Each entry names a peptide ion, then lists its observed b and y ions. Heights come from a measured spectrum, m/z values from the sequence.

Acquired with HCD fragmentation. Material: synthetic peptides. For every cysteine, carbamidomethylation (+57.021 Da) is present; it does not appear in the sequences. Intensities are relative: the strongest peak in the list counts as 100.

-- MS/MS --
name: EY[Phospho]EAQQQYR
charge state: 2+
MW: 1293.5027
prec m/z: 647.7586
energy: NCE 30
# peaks
  175.1190	26 = y1
  338.1823	43 = y2
  373.0795	21 = b2
  466.2408	58 = y3
  502.1221	15 = b3
  573.1592	5 = b4
  594.2994	100 = y4
  701.2178	3 = b5
  722.3580	70 = y5
  793.3951	77 = y6
  829.2764	1 = b6
  922.4377	52 = y7
  1165.4674	4 = y8

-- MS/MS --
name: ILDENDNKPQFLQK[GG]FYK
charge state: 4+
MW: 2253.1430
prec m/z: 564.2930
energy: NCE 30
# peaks
  147.1128	36 = y1
  227.1754	66 = b2
  310.1761	44 = y2
  342.2024	20 = b3
  350.1949	7 = y4^2
  457.2445	45 = y3
  470.7662	7 = y6^2
  544.3004	4 = y7^2
  584.2856	10 = b10^2
  595.3090	7 = y13^3
  656.8561	47 = y9^2
  676.6656	12 = y15^3
  699.3824	76 = y4
  714.3619	9 = b12^2
  720.9036	26 = y10^2
  777.9250	41 = y11^2
  827.4410	97 = y5
  835.4385	55 = y12^2
  892.4600	100 = y13^2
  940.5251	49 = y6
  956.9813	39 = y14^2
  1014.4947	60 = y15^2
  1087.5935	24 = y7
  1312.7048	36 = y9

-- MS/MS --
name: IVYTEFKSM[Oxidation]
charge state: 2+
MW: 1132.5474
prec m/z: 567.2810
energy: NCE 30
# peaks
  166.0532	3 = y1
  213.1598	92 = b2
  253.0853	8 = y2
  376.2231	8 = b3
  381.1802	29 = y3
  461.2048	10 = y7^2
  528.2487	43 = y4
  657.2913	46 = y5
  758.3389	59 = y6
  921.4022	100 = y7
  1020.4706	14 = y8

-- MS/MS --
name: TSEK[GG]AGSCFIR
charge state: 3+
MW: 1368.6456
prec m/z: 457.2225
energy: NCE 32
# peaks
  175.1190	32 = y1
  189.0870	27 = b2
  218.1394	2 = y3^2
  280.6374	2 = b4^2
  288.2030	28 = y2
  298.1547	9 = y4^2
  341.6707	4 = y5^2
  435.2714	68 = y3
  526.7689	14 = y8^2
  560.2675	5 = b4
  595.3021	56 = y4
  631.3046	2 = b5
  682.3341	32 = y5
  739.3556	100 = y6
  810.3927	97 = y7
  1052.5305	6 = y8